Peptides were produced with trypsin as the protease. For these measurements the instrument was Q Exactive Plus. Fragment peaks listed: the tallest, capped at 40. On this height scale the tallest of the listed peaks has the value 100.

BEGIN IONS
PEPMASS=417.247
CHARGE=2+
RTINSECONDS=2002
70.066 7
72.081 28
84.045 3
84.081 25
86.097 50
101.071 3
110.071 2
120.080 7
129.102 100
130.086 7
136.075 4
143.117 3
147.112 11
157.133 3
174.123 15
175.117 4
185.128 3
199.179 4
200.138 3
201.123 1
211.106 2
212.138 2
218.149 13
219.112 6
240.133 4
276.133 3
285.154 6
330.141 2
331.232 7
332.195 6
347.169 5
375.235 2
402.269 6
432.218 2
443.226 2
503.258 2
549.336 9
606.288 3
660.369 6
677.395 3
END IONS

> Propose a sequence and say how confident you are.
[+57.0215]-VQFALAK (prob. 0.90)

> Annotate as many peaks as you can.
72.081 is Imm-V, 84.045 is Imm-Q-NH3, 84.081 is Imm-K-NH3, 86.097 is Imm-L/I, 101.071 is Imm-Q, 120.080 is Imm-F, 129.102 is a1, 130.086 is y1-NH3, 147.112 is y1, 157.133 is internal AL-CO, 185.128 is internal AL, 200.138 is y2-H2O, 201.123 is y2-NH3, 218.149 is y2, 219.112 is internal FA, 276.133 is internal QF, 285.154 is b2, 331.232 is y3, 332.195 is internal FAL, 347.169 is internal QFA, 402.269 is y4, 432.218 is b3, 503.258 is b4, 549.336 is y5, 660.369 is y6-NH3, 677.395 is y6

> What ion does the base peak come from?
m/z 129.102 = a1; the first residue (V), charge 1+, minus CO.

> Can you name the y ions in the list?
y1, y2, y3, y4, y5 and y6.